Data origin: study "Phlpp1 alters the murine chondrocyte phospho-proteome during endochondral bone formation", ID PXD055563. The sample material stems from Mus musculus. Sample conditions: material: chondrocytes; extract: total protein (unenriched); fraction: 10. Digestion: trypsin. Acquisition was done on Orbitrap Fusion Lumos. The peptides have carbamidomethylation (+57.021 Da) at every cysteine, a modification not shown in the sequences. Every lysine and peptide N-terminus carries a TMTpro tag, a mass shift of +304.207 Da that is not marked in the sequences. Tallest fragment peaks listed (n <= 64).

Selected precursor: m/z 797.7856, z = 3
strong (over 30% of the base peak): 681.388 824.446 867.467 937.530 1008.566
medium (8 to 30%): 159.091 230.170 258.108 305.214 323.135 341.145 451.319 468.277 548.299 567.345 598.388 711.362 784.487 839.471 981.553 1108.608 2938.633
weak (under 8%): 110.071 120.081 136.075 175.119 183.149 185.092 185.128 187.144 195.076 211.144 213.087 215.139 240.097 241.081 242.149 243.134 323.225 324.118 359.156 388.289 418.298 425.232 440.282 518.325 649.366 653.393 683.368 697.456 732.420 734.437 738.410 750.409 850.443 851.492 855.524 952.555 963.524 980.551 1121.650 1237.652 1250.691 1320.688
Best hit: NEYLLALEATNASVFK
Est. probability: 0.99
Molecular formula: C97[13C]14H177N21[15N]4O32
Calculated mass: 2390.3343 Da
Error: +0.3 ppm
Cleavages seen: 12 of 15
Taxon: Mus musculus
Precursor neutral mass: 2390.335 Da
Stretches of unproven order: N1-E2, A9-N11
Peak assignments: 120.081 is immonium F, 136.075 is immonium Y, 305.214 is whole tag, 451.319 is y1, 548.299 is b2, 598.388 is y2, 683.368 is a3, 697.456 is y3, 711.362 is b3, 784.487 is y4, 824.446 is b4, 855.524 is y5, 937.530 is b5, 1008.566 is b6, 1121.650 is b7, 1250.691 is b8